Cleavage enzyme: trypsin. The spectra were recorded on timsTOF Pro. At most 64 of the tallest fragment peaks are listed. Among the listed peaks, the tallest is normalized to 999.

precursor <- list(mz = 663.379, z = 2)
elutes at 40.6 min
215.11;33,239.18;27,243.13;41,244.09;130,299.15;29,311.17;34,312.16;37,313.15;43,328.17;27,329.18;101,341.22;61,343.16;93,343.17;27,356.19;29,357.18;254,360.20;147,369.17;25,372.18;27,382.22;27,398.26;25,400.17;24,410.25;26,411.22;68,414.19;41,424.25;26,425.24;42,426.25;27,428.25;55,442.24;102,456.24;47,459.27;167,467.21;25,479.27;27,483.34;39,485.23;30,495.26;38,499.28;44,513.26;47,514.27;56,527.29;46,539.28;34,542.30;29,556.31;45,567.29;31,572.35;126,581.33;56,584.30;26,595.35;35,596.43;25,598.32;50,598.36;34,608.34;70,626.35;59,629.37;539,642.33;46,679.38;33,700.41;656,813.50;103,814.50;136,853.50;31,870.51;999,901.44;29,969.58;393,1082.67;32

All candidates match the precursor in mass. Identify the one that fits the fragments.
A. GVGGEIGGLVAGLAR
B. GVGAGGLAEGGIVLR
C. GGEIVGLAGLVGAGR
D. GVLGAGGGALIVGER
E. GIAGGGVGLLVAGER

(C)
The b and y ion matches total 2 for A, 0 for B, 14 for C, 0 for D and 1 for E.

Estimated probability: 99%
Ion assignments: y10 at 870.51, y8 at 700.41, y7 at 629.37, y11 at 969.58, b4 at 357.18, y5 at 459.27, y4 at 360.20, b3 at 244.09, y6 at 572.35, y9 at 813.50, y5-NH3 at 442.24, a4 at 329.18, b7-H2O at 608.34, int(VGLA) at 341.22, b7 at 626.35, a5 at 428.25, b5 at 456.24, b6 at 513.26, int(EI) at 243.13, b6-H2O at 495.26, a7 at 598.36, y2-NH3 at 215.11, b8-H2O at 679.38, y12 at 1082.67, y10-NH3 at 853.50, y4-NH3 at 343.17